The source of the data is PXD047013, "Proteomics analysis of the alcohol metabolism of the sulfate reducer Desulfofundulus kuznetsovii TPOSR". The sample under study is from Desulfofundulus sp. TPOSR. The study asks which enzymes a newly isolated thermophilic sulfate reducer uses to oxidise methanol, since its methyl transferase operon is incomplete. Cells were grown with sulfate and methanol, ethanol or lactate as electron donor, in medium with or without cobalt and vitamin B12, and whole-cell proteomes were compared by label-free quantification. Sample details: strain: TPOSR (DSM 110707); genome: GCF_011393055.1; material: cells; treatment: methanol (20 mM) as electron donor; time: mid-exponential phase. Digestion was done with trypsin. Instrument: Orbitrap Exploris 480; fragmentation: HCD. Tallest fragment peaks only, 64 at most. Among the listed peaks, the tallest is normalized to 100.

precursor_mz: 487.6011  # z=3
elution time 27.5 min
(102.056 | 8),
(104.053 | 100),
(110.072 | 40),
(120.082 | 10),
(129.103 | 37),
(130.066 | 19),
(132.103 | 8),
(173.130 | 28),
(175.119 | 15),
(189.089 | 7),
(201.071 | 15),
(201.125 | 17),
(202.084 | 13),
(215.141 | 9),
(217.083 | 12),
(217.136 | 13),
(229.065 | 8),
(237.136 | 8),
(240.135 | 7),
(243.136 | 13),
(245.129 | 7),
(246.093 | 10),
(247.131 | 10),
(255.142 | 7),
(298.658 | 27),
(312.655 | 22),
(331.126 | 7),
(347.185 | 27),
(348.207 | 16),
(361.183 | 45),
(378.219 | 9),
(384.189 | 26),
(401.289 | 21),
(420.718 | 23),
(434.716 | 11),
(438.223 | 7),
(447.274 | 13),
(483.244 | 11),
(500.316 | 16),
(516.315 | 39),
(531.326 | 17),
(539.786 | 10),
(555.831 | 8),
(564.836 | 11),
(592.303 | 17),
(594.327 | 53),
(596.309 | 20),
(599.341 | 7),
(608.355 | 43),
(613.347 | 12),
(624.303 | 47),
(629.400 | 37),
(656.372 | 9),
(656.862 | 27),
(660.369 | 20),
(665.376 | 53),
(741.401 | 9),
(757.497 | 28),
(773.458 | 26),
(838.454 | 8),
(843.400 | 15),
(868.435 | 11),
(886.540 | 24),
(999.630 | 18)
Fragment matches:
y1	175.119
y3	401.289
y4	516.315
y5	629.400
y6	757.497
y7	886.540
y8	999.630
y8++	500.316
y9++	564.836
y10++	608.355
y11++	665.376
b2	246.093
y9-H2O++	555.831
y11-H2O++	656.372
y11-NH3++	656.862
b2-NH3	229.065
internal NSE	331.126
E immonium	102.056
M immonium	104.053
Shortlist:
- MNSELEKIDLIR, 99%
Modifications: none; Theoretical neutral mass: 1459.7705 Da; Precursor error: +7.5 ppm; Share of listed intensity explained: 38%; Backbone bonds with an ion: 10 of 11; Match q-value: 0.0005; Order taken from the database: none